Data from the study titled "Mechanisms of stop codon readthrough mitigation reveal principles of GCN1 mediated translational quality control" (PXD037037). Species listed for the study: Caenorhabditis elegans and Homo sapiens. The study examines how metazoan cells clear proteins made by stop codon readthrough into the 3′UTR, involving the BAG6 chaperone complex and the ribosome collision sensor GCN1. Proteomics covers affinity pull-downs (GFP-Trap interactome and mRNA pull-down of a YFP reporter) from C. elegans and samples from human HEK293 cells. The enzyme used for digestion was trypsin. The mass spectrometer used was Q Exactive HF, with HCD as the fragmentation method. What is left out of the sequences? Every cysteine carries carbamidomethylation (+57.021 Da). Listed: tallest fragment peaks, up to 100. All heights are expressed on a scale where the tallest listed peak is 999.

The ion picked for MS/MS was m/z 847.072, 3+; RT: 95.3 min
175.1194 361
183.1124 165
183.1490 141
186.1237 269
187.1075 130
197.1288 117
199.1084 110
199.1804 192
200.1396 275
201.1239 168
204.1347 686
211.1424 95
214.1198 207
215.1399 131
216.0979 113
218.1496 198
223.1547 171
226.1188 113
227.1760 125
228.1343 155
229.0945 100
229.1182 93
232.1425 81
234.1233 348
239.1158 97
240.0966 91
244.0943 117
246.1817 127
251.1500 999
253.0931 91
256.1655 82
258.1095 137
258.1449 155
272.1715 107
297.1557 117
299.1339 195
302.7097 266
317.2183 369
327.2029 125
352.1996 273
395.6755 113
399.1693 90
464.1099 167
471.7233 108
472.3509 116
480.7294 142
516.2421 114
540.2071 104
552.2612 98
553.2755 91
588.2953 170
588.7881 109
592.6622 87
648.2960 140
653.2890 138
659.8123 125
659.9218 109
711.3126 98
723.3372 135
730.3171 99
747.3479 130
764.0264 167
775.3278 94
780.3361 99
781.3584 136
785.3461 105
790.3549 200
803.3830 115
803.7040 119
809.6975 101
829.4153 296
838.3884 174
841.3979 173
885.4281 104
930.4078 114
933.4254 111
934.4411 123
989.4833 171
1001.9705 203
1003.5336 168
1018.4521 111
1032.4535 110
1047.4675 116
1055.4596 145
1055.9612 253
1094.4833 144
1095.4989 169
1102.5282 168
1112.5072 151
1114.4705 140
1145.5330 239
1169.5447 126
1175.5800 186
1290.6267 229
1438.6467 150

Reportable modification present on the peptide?
No, none to report.

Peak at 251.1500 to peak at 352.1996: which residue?
The two peaks differ by 101.0496; this matches threonine (T), residue mass 101.0477.

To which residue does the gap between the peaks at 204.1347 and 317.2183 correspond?
Gap 113.0836: leucine or isoleucine (L/I), residue mass 113.0841.

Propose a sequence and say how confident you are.
LHTGEHDLGAAFDGDGDRNMILGK
Confidence: confident

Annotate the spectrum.
204.13 [y2], 317.22 [y3], 1003.53 [y9], 1175.58 [y11], 588.30 [y11++], 1290.63 [y12], 251.15 [b2], 352.20 [b3], 790.35 [b7], 395.68 [b7++], 480.73 [b9++], 516.24 [b10++], 1102.53 [b11], 711.31 [b14++], 1055.46 [b20++], 186.12 [y2-H2O], 187.11 [y2-NH3], 885.43 [b8-H2O], 471.72 [b9-H2O++], 223.15 [a2], 841.40 [parent-NH3+++], 1055.96 [b20++ isotope]

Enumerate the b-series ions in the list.
b2, b3, b7, b9, b10, b11, b14 and b20.

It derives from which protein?
phosphoglucomutase (alpha-D-glucose-1,6-bisphosphate-dependent) (pgm-1, Q21742, Caenorhabditis elegans), residues 282 to 305.